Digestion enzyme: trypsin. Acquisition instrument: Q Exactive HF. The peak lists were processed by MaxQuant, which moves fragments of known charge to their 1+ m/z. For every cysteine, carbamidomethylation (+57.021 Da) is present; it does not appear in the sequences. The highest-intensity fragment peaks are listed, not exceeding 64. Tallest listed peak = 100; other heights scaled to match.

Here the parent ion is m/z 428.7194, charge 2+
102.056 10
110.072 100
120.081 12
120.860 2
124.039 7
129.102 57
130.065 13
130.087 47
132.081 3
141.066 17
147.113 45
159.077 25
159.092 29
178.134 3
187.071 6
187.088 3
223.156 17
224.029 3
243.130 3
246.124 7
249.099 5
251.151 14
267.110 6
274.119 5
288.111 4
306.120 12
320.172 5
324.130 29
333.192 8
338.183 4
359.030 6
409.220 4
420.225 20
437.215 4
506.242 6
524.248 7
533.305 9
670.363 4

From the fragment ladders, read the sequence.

The precursor at m/z 428.7194, charge 2+, has a neutral mass of 855.424 Da.

Reading the y ions from the C-terminus, with water plus a proton (19.018) as the start:
y1 147.113: +128.095 = K
y2 333.192: +186.079 = W
y3 420.225: +87.033 = S
y4 533.305: +113.080 = L/I
y5 670.363: +137.058 = H
Last y ion to whole peptide (MH+): 186.07 = perhaps W, or A + D, or E + G (order unknown)

b series from the N-terminal end, starting value H+ (1.007):
b? 187.071: +186.064 = perhaps W, or A + D, or E + G (order unknown)
b? 324.130: +137.059 = H
b? 437.215: +113.085 = L/I
b? 524.248: +87.033 = S
End of the b ladder to MH+ - H2O: 314.17 = perhaps K + W (order unknown)

Partial sequence: [186.064]HLSWK. Leu and Ile weigh the same, so both are written L.

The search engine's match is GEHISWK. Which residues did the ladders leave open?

GE accounts for the 186.064 gap (calc. 186.064).
Its calculated mass is 855.424 Da, and the precursor gives 855.424.

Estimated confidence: 0.99
Assignments: 147.113 = y1 | 333.192 = y2 | 420.225 = y3 | 533.305 = y4 | 670.363 = y5 | 187.071 = b2 | 324.130 = b3 | 437.215 = b4 | 524.248 = b5 | 129.102 = y1-H2O | 130.087 = y1-NH3 | 306.120 = b3-H2O | 159.077 = a2 | 409.220 = a4 | 223.156 = int(HI-CO) | 246.124 = int(SW-CO) | 249.099 = int(EH-H2O) | 251.151 = int(HI) | 267.110 = int(EH) | 274.119 = int(SW) | 320.172 = int(HIS-H2O) | 338.183 = int(HIS) | 102.056 = immonium E | 110.072 = immonium H | 159.092 = immonium W